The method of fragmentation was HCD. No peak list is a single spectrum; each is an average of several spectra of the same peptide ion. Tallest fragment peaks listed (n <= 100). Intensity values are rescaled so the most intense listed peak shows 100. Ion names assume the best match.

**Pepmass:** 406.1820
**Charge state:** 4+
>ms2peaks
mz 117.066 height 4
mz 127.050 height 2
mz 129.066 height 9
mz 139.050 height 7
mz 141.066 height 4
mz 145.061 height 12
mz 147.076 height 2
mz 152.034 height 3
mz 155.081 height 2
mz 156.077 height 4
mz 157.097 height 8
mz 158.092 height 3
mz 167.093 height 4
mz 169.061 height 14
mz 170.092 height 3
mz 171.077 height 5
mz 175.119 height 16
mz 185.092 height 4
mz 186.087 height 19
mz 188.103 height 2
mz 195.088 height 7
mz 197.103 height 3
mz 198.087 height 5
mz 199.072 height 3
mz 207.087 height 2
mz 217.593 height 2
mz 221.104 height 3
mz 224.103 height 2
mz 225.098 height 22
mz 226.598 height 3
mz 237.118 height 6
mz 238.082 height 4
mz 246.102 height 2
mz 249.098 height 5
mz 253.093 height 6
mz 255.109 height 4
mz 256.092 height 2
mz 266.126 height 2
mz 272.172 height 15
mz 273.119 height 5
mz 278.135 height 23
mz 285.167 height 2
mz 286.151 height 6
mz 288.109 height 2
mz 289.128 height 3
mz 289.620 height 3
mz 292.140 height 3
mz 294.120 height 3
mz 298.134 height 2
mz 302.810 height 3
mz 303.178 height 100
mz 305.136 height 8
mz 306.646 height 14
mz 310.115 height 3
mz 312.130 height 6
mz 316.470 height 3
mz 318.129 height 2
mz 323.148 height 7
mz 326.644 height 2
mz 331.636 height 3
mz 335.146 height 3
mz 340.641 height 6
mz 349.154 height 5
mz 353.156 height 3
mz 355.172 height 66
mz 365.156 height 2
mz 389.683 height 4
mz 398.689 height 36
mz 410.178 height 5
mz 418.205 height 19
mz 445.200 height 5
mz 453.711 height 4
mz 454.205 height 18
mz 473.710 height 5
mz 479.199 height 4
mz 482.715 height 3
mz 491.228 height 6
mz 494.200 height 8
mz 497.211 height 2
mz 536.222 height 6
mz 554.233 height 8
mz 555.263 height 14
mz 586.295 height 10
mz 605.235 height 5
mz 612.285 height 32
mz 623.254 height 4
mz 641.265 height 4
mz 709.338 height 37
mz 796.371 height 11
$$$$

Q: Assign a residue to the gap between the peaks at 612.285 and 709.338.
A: They sit 97.053 apart, and that matches proline (P) (residue mass 97.053).

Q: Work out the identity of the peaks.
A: 175.119: y1 +R, 303.178: y2 +Q, 418.205: y3 +D, 555.263: y4 +H, 278.135: y4^2+, 612.285: y5 +G, 306.646: y5^2+, 709.338: y6 +P, 355.172: y6^2+, 237.118: y6^3+, 796.371: y7 +S, 398.689: y7^2+, 266.126: y7^3+, 491.228: y9^2+ +GQ, 186.087: b2 +GQ, 323.148: b3 +H, 410.178: b4 +S, 497.211: b5 +S, 554.233: b6 +G, 641.265: b7 +S, 285.167: y2-H2O, 286.151: y2-NH3, 298.134: y5-NH3^2+, 389.683: y7-H2O^2+, 453.711: y8-H2O^2+, 454.205: y8-NH3^2+, 482.715: y9-NH3^2+, 169.061: b2-NH3, 305.136: b3-H2O, 479.199: b5-H2O, 536.222: b6-H2O, 623.254: b7-H2O, 312.130: b7-H2O^2+, 340.641: b8-H2O^2+, 158.092: a2, 117.066: int. SG-CO, 127.050: int. SG-H2O, 145.061: int. SG, 155.081: int. PG, 157.097: int. SP-CO, 167.093: int. GH-CO, 185.092: int. SP, 195.088: int. GH, 197.103: int. HS-CO, 207.087: int. HS-H2O, 225.098: int. HS, 253.093: int. HD, 255.109: int. SGQ-H2O, 273.119: int. SGQ, 292.140: int. PGH, 310.115: int. GHD, 335.146: int. QHS-H2O, 353.156: int. QHS

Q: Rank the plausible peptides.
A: GQHSSGSGQSPGHDQR (prob. 0.99)

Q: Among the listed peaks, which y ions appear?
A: y1, y2, y3, y4, y5, y6, y7 and y9.

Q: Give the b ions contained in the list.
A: b2, b3, b4, b5, b6 and b7.

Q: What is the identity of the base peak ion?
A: Ion: y2. m/z: 303.178. Corresponds to the last 2 residues (QR), charge 1+.

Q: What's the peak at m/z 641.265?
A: The peak at m/z 641.265 belongs to b7, i.e. the first 7 residues (GQHSSGS), charge 1+.